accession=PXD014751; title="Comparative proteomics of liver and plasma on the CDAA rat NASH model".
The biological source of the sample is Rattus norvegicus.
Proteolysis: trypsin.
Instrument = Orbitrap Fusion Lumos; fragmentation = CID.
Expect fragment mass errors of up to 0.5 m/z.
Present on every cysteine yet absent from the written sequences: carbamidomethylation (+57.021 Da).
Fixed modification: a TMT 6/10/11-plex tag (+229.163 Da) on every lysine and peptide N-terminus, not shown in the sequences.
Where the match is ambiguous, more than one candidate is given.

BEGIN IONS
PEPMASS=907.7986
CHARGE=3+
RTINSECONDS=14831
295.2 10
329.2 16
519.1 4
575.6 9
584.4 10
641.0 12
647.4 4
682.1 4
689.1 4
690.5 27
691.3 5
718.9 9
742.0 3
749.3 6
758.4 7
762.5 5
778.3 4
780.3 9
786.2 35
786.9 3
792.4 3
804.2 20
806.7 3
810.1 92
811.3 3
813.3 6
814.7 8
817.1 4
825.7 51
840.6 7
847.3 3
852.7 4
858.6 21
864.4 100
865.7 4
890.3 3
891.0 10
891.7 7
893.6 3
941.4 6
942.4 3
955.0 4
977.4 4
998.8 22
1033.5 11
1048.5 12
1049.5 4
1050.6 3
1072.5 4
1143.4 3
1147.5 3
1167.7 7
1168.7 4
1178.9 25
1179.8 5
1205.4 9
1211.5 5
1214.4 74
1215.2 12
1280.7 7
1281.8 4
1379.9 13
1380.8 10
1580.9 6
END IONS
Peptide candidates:
1. VPPETIDSVIVGNVMQSSSDAAYL, probability 90%
Mods: only the fixed ones; Molecular formula: C116[13C]4H194N27[15N]O41S; Calculated mass: 2720.3782 Da; Precursor error: -1.5 ppm; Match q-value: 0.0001; Source protein: 3-ketoacyl-CoA thiolase, mitochondrial (Acaa2, P13437); Position in protein: 46-69; Protein's organism: Rattus norvegicus; Observed mass: 2720.374 Da; Specificity: one end was not made by the enzyme; Order taken from the database: P2-V9, N13-V14, S18-D20, Y23-L24
Explained peaks: 295.2 -> y2+, 329.2 -> b1+, 584.4 -> b9++, 641.0 -> b10++, 690.5 -> b11++, 718.9 -> b12++, 813.3 -> y8+, 825.7 -> b14++, 891.0 -> b15++, 941.4 -> y9+, 942.4 -> y9+ M+1, 955.0 -> b16++, 998.8 -> b17++, 1072.5 -> y10+, 1143.4 -> b20++, 1167.7 -> b9+, 1168.7 -> b9+ M+1, 1178.9 -> b21++, 1205.4 -> b22-H2O++, 1214.4 -> b22++, 1280.7 -> b10+, 1281.8 -> b10+ M+1, 1379.9 -> b11+, 1380.8 -> b11+ M+1